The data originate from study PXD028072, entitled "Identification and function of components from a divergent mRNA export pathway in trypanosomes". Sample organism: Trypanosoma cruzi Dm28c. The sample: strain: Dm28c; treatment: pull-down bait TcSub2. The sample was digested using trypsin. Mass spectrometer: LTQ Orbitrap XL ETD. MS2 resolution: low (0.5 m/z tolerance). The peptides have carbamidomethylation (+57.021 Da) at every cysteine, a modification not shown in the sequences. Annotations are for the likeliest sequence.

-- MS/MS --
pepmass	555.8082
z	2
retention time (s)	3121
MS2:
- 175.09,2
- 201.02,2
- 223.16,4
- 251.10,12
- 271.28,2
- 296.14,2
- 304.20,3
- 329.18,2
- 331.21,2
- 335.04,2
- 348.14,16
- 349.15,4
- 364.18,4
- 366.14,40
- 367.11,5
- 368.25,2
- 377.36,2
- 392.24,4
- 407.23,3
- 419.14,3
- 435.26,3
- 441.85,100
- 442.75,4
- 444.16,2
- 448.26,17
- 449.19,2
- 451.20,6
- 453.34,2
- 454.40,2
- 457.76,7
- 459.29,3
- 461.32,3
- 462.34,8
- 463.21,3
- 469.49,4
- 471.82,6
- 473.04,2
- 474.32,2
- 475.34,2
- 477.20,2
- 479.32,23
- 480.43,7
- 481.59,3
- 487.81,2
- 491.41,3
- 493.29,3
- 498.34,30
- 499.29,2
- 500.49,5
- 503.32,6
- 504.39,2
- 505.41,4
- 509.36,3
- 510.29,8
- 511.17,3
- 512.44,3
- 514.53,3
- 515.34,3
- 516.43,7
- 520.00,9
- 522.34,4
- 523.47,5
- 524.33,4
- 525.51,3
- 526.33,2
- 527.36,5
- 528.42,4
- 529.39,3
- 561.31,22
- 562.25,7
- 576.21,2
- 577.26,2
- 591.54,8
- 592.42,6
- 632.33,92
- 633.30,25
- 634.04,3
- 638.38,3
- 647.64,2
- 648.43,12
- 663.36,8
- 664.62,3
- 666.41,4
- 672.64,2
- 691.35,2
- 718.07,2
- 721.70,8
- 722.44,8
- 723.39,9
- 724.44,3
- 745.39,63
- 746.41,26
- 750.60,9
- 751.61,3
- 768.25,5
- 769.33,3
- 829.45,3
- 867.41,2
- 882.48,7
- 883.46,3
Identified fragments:
- 175.09: y1
- 448.26: y3
- 561.31: y4
- 632.33: y5
- 745.39: y6
- 882.48: y7
- 441.85: y7^2+
- 498.34: y8^2+
- 366.14: b3
- 479.32: b4
- 663.36: b6
- 348.14: b3-H2O
- 367.11: b3 M+1
- 449.19: y3 M+1
- 480.43: b4 M+1
- 562.25: y4 M+1
- 633.30: y5 M+1
- 746.41: y6 M+1
- 883.46: y7 M+1
Putative IDs:
#1 DIHLALCLR	firm, 99%
Elemental formula: C48H83N15O13S
Calculated monoisotopic mass: 1109.6015 Da
Explained intensity: 61%
Bonds covered: 7 of 8
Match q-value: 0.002
Measured neutral mass: 1109.602 Da